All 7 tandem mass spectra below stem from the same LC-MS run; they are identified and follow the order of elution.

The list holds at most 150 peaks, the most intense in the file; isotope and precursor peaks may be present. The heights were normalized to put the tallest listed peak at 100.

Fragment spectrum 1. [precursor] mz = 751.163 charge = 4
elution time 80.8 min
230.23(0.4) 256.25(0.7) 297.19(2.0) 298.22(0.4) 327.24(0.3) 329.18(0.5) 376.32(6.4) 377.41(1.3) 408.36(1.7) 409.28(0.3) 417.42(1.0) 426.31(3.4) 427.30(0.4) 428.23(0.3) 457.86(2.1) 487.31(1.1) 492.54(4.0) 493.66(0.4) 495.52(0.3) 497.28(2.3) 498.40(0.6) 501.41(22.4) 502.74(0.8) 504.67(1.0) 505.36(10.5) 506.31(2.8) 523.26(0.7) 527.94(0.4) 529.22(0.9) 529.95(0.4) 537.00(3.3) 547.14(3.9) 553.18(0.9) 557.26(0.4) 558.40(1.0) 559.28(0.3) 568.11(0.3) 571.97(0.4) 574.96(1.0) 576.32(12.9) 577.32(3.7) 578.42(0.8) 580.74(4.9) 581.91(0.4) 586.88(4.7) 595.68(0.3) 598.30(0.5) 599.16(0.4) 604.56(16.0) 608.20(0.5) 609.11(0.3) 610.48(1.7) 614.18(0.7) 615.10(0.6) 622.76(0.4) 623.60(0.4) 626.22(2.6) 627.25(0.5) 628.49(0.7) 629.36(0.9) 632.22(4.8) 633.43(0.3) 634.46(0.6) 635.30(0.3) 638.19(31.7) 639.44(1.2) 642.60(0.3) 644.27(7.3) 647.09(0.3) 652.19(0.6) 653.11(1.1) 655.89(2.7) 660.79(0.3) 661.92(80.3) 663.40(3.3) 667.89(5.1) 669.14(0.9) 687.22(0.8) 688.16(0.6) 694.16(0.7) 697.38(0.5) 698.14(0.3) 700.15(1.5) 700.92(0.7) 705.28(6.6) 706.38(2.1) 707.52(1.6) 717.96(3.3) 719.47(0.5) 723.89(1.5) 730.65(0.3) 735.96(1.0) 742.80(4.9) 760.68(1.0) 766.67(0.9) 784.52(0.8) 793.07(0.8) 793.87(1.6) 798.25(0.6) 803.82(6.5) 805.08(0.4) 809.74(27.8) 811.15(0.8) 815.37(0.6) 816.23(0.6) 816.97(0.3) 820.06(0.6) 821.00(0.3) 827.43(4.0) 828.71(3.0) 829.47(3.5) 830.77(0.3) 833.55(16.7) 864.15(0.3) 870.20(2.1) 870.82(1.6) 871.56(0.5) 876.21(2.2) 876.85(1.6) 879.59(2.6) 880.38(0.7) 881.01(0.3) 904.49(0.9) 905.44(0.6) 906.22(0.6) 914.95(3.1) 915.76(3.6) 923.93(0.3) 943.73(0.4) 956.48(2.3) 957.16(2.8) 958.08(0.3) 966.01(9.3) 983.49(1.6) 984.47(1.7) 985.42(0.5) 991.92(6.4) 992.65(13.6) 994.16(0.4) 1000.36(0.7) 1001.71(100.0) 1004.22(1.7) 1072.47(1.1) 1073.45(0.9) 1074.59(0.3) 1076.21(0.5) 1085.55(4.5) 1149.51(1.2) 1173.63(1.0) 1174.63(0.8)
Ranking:
  (+229.16)-VEVK(+229.16)PTDGEATATATAPAQEAEK(+229.16)	0.99
Chemical formula: C121[13C]12H220N29[15N]3O45
Intensity explained: 37%
Protein's organism: Paratrimastix pyriformis
Matched peaks: y1 (376.32) | y2 (505.36) | y3 (576.32) | y4 (705.28) | y5 (833.55) | y7 (1001.71) | y7^2+ (501.41) | y8^2+ (537.00) | b4^2+ (457.86) | b15^2+ (966.01) | y1 isotope (377.41) | y2 isotope (506.31) | y3 isotope (577.32) | y4 isotope (706.38)

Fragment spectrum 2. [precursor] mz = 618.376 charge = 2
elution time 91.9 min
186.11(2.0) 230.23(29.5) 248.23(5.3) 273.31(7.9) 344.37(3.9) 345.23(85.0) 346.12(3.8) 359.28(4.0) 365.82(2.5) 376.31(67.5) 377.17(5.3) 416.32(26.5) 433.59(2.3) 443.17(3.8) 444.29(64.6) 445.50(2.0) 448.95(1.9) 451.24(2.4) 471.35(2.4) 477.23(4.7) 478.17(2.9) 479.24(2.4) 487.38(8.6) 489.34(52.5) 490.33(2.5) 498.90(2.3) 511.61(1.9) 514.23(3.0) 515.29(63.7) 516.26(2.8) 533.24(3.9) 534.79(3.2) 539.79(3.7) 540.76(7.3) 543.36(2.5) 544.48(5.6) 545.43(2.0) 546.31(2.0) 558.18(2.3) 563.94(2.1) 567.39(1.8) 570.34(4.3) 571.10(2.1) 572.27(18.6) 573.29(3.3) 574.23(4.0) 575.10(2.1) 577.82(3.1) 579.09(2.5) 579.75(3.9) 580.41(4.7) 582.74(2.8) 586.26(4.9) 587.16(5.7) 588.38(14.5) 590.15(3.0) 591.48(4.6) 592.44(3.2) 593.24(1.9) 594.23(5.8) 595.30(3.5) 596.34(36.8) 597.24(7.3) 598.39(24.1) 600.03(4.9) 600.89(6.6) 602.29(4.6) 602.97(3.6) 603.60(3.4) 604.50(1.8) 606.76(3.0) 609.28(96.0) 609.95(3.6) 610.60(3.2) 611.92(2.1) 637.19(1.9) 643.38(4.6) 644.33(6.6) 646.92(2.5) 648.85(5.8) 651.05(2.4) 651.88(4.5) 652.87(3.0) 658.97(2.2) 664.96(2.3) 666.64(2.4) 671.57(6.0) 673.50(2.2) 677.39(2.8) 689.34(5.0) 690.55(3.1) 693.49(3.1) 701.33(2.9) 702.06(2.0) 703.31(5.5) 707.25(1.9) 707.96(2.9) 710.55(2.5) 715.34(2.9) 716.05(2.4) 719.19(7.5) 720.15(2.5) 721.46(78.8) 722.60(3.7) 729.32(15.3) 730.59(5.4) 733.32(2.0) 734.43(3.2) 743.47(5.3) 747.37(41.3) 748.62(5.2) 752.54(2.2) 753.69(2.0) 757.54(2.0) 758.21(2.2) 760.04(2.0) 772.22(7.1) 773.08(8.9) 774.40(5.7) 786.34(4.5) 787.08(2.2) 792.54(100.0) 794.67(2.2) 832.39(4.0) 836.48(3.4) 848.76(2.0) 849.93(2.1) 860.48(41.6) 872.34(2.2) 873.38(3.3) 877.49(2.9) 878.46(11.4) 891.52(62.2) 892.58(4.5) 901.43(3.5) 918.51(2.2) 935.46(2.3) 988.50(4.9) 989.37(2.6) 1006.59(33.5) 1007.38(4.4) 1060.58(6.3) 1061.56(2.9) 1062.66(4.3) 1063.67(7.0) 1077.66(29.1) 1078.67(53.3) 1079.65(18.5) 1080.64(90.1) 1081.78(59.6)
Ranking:
  (+229.16)-DVATMLK(+229.16)	0.95
Chemical formula: C49[13C]8H100N10[15N]2O15S
Intensity explained: 52%
Protein's organism: Paratrimastix pyriformis
Matched peaks: y1 (376.31) | y2 (489.34) | y4 (721.46) | y5 (792.54) | y6 (891.52) | b1 (345.23) | b2 (444.29) | b3 (515.29) | b5 (747.37) | b6 (860.48) | y1-NH3 (359.28) | y2-H2O (471.35) | b4-H2O (598.39) | b5-H2O (729.32) | a2 (416.32) | a3 (487.38) | a4 (588.38) | precursor-H2O^2+ (609.28) | y1 isotope (377.17) | y2 isotope (490.33) | b3 isotope (516.26) | y4 isotope (722.60) | y6 isotope (892.58)

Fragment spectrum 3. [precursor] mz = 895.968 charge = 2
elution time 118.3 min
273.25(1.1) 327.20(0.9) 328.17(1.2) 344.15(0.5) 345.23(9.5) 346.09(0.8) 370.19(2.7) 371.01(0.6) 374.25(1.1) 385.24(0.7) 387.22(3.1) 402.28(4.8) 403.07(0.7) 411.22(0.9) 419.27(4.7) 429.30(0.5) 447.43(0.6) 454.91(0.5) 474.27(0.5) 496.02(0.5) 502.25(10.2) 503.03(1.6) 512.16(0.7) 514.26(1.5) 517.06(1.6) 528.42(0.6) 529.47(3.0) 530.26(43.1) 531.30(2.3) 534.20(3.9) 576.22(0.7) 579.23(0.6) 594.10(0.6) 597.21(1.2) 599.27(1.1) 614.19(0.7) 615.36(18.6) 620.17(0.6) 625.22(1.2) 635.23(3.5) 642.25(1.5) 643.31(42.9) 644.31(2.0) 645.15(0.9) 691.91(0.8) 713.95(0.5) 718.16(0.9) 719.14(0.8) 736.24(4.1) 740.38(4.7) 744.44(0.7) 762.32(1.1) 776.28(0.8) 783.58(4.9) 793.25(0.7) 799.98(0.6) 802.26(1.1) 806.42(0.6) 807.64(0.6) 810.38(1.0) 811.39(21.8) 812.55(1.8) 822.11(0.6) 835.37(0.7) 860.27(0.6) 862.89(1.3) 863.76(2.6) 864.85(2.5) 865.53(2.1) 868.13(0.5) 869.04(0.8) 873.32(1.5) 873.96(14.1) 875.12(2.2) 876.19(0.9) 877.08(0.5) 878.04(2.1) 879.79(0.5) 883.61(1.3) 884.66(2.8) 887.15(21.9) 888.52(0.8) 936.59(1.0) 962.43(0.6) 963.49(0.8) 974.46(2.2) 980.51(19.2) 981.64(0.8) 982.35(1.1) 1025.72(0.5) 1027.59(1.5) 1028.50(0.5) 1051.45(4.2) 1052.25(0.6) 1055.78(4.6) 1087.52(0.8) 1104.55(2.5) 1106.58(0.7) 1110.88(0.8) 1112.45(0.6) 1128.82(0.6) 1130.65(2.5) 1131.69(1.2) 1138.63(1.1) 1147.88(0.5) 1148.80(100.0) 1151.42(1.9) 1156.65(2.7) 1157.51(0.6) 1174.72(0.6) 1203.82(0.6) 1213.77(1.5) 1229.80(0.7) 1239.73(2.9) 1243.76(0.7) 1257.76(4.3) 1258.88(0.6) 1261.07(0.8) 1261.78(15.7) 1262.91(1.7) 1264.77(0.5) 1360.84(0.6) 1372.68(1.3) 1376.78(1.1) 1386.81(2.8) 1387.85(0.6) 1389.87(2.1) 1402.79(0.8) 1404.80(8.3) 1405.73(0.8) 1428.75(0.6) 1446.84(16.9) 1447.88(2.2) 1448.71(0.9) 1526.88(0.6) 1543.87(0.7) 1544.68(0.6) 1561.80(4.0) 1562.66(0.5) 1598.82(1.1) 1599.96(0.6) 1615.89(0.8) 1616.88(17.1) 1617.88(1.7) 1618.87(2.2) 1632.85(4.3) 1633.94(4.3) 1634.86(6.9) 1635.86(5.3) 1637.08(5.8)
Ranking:
  (+229.16)-DGQLPAPFTTFPDR	0.99
Chemical formula: C79[13C]4H124N19[15N]O24
Intensity explained: 74%
Protein's organism: Paratrimastix pyriformis
Matched peaks: y3 (387.22) | y4 (534.20) | y5 (635.23) | y6 (736.24) | y8 (980.51) | y9 (1051.45) | y10 (1148.80) | y11 (1261.78) | y12 (1389.87) | y13 (1446.84) | b1 (345.23) | b2 (402.28) | b3 (530.26) | b4 (643.31) | b5 (740.38) | b6 (811.39) | b8 (1055.78) | b9 (1156.65) | b10 (1257.76) | b11 (1404.80) | b13 (1616.88) | y3-NH3 (370.19) | y7-H2O (865.53) | y10-H2O (1130.65) | b10-H2O (1239.73) | b11-H2O (1386.81) | a3 (502.25) | a4 (615.36) | a6 (783.58) | precursor-H2O^2+ (887.15) | y3-NH3 isotope (371.01) | b3 isotope (531.30) | b4 isotope (644.31) | b6 isotope (812.55) | y8 isotope (981.64) | y9 isotope (1052.25) | y10-H2O isotope (1131.69) | b9 isotope (1157.51) | b10 isotope (1258.88) | y11 isotope (1262.91) | b11 isotope (1405.73) | y13 isotope (1447.88) | b13 isotope (1617.88)

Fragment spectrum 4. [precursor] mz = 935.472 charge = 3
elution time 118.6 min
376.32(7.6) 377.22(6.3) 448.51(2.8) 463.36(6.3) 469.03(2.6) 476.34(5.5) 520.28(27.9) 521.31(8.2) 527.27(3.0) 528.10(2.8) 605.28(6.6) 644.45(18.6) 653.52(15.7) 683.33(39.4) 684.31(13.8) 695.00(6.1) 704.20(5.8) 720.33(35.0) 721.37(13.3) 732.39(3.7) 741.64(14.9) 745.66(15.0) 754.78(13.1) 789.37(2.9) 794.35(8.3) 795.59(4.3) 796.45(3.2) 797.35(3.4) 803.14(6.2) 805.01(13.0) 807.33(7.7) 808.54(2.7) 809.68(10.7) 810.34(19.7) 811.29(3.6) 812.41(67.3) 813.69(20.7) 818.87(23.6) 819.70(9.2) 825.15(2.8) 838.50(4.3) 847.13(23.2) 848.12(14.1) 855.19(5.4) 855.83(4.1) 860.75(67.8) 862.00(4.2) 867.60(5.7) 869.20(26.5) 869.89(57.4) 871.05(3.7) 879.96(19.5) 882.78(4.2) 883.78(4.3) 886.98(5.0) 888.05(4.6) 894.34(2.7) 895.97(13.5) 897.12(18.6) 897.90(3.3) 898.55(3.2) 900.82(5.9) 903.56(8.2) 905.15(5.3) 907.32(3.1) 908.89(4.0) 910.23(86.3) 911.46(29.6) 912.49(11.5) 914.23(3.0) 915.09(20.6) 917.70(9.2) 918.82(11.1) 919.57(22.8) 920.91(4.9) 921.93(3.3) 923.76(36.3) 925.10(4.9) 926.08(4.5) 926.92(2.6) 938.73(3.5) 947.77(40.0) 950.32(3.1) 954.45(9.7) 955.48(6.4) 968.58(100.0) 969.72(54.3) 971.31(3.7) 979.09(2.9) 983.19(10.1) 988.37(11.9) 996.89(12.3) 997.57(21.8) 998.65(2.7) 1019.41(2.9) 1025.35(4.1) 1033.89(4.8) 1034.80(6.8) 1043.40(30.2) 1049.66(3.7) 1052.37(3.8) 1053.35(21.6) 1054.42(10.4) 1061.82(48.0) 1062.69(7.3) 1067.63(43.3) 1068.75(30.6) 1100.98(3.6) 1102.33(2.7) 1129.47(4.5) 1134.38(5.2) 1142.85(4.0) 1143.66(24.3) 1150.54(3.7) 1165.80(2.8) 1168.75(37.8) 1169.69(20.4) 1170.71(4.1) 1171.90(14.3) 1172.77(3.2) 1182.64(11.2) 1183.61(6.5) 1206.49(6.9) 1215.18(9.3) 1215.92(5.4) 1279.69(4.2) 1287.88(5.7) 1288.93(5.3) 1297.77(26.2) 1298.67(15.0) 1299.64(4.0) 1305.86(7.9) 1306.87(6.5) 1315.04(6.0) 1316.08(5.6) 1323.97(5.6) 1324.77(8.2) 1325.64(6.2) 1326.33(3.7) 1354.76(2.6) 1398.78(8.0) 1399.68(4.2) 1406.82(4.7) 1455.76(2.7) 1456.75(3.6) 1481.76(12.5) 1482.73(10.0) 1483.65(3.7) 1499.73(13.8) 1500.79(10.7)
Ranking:
  (+229.16)-FVEDSFVEDTTHTVGVEYGSK(+229.16)	0.99
Chemical formula: C120[13C]8H192N26[15N]2O42
Intensity explained: 48%
Protein's organism: Paratrimastix pyriformis
Matched peaks: y1 (376.32) | y2 (463.36) | y3 (520.28) | y4 (683.33) | y5 (812.41) | y6 (911.46) | y7 (968.58) | y8 (1067.63) | y9 (1168.75) | y10^2+ (653.52) | y12^2+ (754.78) | y17^2+ (1043.40) | b2 (476.34) | b3 (605.28) | b4 (720.33) | b5 (807.33) | b6 (954.45) | b8 (1182.64) | b10 (1398.78) | b11 (1499.73) | b12^2+ (818.87) | b13^2+ (869.89) | b14^2+ (918.82) | b15^2+ (947.77) | b16^2+ (996.89) | b17^2+ (1061.82) | b20^2+ (1215.18) | y5-H2O (794.35) | y10-H2O^2+ (644.45) | b5-H2O (789.37) | y3 isotope (521.31) | y4 isotope (684.31) | b4 isotope (721.37) | y6 isotope (912.49) | b6 isotope (955.48) | y7 isotope (969.72) | y8 isotope (1068.75) | y9 isotope (1169.69) | b8 isotope (1183.61) | b10 isotope (1399.68) | b11 isotope (1500.79)

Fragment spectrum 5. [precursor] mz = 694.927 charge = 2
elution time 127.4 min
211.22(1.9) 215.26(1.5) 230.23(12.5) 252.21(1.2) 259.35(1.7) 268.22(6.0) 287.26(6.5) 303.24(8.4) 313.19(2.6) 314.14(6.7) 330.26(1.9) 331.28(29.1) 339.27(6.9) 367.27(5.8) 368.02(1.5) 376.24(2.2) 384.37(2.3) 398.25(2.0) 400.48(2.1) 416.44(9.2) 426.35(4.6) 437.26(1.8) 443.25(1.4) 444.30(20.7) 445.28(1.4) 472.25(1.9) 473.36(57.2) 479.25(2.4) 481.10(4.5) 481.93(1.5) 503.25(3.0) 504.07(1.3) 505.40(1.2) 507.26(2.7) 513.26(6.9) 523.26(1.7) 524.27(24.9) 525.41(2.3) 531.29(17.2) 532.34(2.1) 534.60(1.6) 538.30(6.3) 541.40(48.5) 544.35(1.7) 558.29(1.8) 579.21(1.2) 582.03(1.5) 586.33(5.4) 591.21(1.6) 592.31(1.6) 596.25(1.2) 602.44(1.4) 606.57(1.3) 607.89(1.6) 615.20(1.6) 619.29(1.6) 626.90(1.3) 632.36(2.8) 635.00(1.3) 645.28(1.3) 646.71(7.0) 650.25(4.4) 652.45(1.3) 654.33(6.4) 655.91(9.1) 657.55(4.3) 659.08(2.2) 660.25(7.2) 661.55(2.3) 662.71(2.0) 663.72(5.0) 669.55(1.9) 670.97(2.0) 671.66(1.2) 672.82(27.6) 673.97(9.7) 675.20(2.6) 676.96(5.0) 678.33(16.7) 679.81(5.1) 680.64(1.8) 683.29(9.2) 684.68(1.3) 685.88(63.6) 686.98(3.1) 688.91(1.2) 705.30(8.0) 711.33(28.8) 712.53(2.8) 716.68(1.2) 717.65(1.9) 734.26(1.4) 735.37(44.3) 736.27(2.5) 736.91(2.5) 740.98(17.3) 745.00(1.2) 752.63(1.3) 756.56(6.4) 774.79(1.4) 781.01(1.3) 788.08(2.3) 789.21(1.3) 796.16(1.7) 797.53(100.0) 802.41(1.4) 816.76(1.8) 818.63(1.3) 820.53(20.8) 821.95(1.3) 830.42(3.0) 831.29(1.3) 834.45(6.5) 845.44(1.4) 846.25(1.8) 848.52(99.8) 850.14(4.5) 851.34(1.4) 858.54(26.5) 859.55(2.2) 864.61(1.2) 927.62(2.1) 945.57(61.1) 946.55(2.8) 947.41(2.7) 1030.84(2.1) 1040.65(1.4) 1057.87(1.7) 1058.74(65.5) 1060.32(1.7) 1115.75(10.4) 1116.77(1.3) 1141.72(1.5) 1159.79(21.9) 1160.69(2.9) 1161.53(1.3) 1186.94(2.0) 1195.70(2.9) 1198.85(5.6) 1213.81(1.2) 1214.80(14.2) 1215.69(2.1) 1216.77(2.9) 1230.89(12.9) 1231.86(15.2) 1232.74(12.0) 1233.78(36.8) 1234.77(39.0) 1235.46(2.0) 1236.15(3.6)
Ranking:
  (+229.16)-TLSFGIPIGVR	0.99
Chemical formula: C62[13C]4H110N15[15N]O16
Intensity explained: 54%
Protein's organism: Paratrimastix pyriformis
Matched peaks: y5 (541.40) | y7 (711.33) | y8 (858.54) | y9 (945.57) | y9^2+ (473.36) | y10 (1058.74) | b3 (531.29) | b4 (678.33) | b5 (735.37) | b6 (848.52) | b9 (1115.75) | b10 (1214.80) | y3-H2O (313.19) | y3-NH3 (314.14) | y5-NH3 (524.27) | b3-H2O (513.26) | b6-H2O (830.42) | a1 (303.24) | a2 (416.44) | a6 (820.53) | b1 or y3 (331.28) | y4 or b2 (444.30) | precursor-H2O^2+ (685.88) | y5-NH3 isotope (525.41) | b3 isotope (532.34) | y7 isotope (712.53) | b5 isotope (736.27) | b6-H2O isotope (831.29) | y8 isotope (859.55) | y9 isotope (946.55) | b9 isotope (1116.77) | b10 isotope (1215.69)

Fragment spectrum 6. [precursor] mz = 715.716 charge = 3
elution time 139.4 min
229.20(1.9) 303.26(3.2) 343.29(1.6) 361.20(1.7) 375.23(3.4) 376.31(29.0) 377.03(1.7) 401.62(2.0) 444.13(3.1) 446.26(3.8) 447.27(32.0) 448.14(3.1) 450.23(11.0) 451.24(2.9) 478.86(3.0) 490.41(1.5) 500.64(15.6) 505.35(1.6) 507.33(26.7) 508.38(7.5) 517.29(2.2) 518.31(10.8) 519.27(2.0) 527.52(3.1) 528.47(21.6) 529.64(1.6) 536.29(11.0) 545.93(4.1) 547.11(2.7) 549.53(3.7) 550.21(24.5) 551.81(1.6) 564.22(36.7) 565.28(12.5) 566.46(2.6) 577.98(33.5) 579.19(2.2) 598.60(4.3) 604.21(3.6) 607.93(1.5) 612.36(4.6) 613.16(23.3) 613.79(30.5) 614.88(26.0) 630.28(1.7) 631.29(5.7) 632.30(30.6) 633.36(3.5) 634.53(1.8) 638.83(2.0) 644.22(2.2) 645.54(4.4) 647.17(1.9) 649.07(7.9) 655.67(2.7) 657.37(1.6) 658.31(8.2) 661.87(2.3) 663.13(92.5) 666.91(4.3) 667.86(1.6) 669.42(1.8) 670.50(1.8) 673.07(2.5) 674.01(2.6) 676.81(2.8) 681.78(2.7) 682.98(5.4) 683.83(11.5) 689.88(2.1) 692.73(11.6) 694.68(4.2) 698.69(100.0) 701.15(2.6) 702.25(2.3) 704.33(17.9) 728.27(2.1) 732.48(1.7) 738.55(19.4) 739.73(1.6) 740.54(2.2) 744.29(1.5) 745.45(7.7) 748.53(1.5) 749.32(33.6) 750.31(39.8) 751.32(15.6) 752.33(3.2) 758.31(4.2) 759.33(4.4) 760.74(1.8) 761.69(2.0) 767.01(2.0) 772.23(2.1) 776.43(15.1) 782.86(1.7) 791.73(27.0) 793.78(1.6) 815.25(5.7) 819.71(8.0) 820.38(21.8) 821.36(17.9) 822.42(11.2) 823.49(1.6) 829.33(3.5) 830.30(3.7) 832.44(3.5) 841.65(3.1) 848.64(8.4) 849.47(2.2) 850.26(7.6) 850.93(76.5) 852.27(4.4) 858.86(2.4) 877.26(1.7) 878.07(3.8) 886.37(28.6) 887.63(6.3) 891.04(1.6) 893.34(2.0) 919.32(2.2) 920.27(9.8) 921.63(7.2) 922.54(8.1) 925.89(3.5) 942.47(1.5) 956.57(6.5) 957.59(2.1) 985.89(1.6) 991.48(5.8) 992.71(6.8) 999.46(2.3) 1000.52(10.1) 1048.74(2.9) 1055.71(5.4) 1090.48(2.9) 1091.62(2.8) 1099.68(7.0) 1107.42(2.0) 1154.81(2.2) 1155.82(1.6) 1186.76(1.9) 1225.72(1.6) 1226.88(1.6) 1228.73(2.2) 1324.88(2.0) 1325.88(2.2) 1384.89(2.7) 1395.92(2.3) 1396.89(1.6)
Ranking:
  (+229.16)-LPSAADGDVVAVAWGGFQR	0.90
Chemical formula: C94[13C]4H150N25[15N]O28
Intensity explained: 40%
Protein's organism: Paratrimastix pyriformis
Matched peaks: y2 (303.26) | y3 (450.23) | y4 (507.33) | y5 (564.22) | y6 (750.31) | y8 (920.27) | y9 (991.48) | y10 (1090.48) | y10^2+ (545.93) | b8 (956.57) | b9^2+ (528.47) | b10^2+ (577.98) | b11^2+ (613.79) | b12^2+ (663.13) | b13^2+ (698.69) | b14^2+ (791.73) | b15^2+ (820.38) | b16^2+ (848.64) | y3 isotope (451.24) | y4 isotope (508.38) | y5 isotope (565.28) | y6 isotope (751.32) | b8 isotope (957.59)

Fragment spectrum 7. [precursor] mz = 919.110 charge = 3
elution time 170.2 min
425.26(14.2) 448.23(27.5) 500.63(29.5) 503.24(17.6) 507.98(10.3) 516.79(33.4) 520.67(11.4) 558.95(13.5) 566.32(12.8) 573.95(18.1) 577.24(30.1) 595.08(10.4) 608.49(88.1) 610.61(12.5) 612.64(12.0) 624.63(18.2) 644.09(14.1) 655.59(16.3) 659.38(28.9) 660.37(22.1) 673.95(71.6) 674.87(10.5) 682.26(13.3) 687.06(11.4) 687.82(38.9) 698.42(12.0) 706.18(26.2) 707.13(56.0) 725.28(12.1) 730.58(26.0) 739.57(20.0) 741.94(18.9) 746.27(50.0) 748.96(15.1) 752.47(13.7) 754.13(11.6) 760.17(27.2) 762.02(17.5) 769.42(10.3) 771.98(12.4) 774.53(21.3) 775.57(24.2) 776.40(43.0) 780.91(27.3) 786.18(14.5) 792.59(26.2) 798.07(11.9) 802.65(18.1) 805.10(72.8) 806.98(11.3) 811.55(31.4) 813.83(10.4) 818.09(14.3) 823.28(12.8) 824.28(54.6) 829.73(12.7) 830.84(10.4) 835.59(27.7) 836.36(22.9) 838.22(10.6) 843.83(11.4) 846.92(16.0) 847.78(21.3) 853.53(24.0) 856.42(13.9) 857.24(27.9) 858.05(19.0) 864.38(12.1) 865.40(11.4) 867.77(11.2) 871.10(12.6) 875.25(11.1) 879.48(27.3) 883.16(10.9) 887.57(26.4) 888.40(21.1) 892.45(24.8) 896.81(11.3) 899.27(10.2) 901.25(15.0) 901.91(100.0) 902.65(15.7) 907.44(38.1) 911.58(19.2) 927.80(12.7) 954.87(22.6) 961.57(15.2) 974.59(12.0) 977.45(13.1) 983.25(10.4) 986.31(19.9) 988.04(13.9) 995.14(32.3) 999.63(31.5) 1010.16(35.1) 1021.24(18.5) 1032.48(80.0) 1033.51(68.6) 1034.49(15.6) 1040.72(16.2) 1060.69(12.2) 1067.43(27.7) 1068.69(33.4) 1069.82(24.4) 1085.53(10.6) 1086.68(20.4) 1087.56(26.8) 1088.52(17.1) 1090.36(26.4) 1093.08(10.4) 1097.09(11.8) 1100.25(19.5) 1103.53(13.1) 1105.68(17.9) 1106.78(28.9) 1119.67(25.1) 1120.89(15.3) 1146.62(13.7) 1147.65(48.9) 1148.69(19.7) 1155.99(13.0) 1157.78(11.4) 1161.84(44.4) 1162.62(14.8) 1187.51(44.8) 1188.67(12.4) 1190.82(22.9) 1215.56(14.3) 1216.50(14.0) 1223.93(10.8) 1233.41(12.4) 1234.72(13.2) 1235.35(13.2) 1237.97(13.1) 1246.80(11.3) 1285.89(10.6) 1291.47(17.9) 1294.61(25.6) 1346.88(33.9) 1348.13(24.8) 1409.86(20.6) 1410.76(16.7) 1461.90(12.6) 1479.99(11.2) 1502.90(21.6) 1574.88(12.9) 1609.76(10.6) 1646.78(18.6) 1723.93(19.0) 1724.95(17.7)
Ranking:
  (+229.16)-LASTSFYSFLDFDPTQEESWR	0.99
Chemical formula: C124[13C]4H180N27[15N]O40
Intensity explained: 21%
Protein's organism: Paratrimastix pyriformis
Matched peaks: y3 (448.23) | y4 (577.24) | y8 (1032.48) | y8^2+ (516.79) | y9 (1147.65) | y10 (1294.61) | y12^2+ (762.02) | y13^2+ (835.59) | b7 (999.63) | b8 (1086.68) | b10 (1346.88) | b10^2+ (673.95) | b11 (1461.90) | b12^2+ (805.10) | b13 (1723.93) | b15^2+ (961.57) | b17^2+ (1090.36) | b20^2+ (1291.47) | b8-H2O or y17-H2O^2+ (1068.69) | y9 isotope (1148.69) | b13 isotope (1724.95)

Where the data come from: The sample was obtained from Paratrimastix pyriformis. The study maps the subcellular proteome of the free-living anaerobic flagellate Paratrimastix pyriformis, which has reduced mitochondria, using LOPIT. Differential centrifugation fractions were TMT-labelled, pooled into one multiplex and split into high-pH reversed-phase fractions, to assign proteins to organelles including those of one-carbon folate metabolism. Recorded for this sample: material: cells; tmt channels: differential centrifugation subcellular fractions (LOPIT). The proteins had been digested by trypsin. The peptide ions were fragmented by CID; the mass spectrometer was Orbitrap Fusion. Expect fragment mass errors of up to 0.5 m/z.